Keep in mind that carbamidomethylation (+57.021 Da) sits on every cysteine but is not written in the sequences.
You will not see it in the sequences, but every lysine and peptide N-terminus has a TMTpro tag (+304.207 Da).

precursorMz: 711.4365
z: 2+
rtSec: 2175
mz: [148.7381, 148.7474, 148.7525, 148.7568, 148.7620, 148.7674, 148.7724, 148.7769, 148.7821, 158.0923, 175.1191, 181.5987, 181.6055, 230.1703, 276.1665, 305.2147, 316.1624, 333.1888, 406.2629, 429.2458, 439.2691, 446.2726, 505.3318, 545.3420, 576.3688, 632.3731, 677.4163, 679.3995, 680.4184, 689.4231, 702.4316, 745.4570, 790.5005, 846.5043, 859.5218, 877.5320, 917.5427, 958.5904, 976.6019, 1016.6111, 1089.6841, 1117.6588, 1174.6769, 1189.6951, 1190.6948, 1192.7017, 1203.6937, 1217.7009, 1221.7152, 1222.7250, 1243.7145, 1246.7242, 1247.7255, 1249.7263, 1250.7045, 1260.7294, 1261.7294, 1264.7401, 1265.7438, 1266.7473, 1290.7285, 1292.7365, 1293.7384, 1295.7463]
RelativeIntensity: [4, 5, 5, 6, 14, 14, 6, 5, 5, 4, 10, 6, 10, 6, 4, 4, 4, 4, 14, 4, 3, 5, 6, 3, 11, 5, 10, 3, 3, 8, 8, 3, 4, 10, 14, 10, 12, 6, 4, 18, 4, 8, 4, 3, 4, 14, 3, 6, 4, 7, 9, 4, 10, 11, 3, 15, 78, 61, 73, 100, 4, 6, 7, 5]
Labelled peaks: 1016.61 is y(10), 406.26 is b(1), 859.52 is b(6)-H2O, 917.54 is y(9), 576.37 is b(3), 877.53 is b(6), 175.12 is y(1), 677.42 is b(4), 846.50 is y(8), 702.43 is parent-H2O^2, 958.59 is b(7)-H2O, 505.33 is b(2), 446.27 is y(4), 632.37 is y(6), 305.21 is intact tag, 790.50 is b(5), 1089.68 is b(8), 276.17 is y(2), 429.25 is y(4)-NH3, 333.19 is y(3), 976.60 is b(7), 158.09 is y(1)-NH3, 316.16 is y(3)-NH3, 745.46 is y(7), 545.34 is y(5)
Interpretation: TVATLSVLGTR (confident)
Calculated monoisotopic mass: 1420.8574 Da; Intensity explained: 25%; From protein: Protein unc-45 homolog A (Unc45a, Q99KD5); Protein's organism: Mus musculus; Neutral mass: 1420.858 Da; Stretches of unproven order: none

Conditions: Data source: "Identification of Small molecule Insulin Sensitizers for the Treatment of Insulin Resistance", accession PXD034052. The sample derives from Mus musculus. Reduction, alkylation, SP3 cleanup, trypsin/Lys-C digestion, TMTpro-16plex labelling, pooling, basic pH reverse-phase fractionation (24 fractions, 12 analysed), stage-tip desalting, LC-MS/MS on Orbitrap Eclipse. Sample conditions: multiplex: pooled TMTpro-16plex channels of mixed experimental conditions. The enzyme used for digestion was trypsin. The mass spectrometer used was Orbitrap Eclipse, with HCD as the fragmentation method.